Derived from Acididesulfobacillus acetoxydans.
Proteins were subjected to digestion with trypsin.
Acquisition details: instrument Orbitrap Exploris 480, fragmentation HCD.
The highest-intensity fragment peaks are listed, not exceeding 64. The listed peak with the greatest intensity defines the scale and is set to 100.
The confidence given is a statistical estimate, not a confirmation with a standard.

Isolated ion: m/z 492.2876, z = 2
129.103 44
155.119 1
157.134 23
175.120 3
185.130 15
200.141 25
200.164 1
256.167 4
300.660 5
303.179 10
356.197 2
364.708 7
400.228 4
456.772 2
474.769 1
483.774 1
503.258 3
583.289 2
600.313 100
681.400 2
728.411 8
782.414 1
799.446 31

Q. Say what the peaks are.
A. {"175.120": "y1 +R", "303.179": "y2 +Q", "503.258": "y4 +AE", "600.313": "y5 +P", "300.660": "y5++", "728.411": "y6 +K", "364.708": "y6++", "799.446": "y7 +A", "400.228": "y7++", "456.772": "y8++ +I", "185.130": "b2 +AI", "256.167": "b3 +A", "681.400": "b7", "583.289": "y5-NH3", "356.197": "y6-NH3++", "782.414": "y7-NH3", "157.134": "a2", "483.774": "parent-NH3++", "200.141": "internal-AK"}

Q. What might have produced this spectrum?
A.
#1 AIAKPAEQR (confidence 0.99)

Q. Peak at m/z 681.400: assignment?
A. m/z 681.400: b7, the first 7 residues (AIAKPAE), charge 1+.